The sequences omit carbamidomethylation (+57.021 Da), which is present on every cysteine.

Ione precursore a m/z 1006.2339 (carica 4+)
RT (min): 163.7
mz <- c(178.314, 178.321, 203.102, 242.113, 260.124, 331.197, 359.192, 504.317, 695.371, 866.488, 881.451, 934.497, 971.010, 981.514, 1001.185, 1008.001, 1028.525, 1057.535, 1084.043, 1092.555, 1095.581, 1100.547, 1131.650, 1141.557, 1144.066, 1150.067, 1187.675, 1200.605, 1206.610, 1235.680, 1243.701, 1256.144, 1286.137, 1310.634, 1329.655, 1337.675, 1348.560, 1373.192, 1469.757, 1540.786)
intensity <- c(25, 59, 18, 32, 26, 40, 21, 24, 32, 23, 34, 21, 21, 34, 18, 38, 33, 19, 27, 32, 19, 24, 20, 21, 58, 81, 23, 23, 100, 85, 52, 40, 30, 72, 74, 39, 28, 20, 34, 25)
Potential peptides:
- TGYNFGSGMTGGFAYVLDQDNTFVDKVNHELVEIQR (60%)
- anything else (40%)
Annotated peaks: y16²⁺ = 971.010 | y17²⁺ = 1028.525 | y18-NH3²⁺ = 1084.043 | y18²⁺ = 1092.555 | y19-NH3²⁺ = 1141.557 | y19²⁺ = 1150.067 | y20²⁺ = 1206.610 | y21²⁺ = 1256.144 | y22²⁺ = 1337.675 | b14 = 1348.560 | y23²⁺ = 1373.192
Probably mixed in: TTGVSGNLSSVGSDTLANLM[Oxidation]TLWAEGYKK, 3+, precursor 1006.17. Ions: b2 = 203.102 | b3 = 260.124 | b4 = 359.192 | y6 = 695.371 | y7 = 881.451 | y9 = 1095.581 | y13 = 1540.786

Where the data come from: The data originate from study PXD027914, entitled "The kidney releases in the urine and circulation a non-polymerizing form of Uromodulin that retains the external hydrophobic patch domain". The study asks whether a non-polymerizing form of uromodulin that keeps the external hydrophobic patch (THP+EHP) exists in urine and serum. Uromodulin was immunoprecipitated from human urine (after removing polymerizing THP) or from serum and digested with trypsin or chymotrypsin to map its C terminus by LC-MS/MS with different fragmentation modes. Experimental condition: organism: Homo sapiens; method: Orbitrap Fusion Lumos, trypsin digest, EThcD. Digestion: trypsin. Ion dissociation was performed by HCD.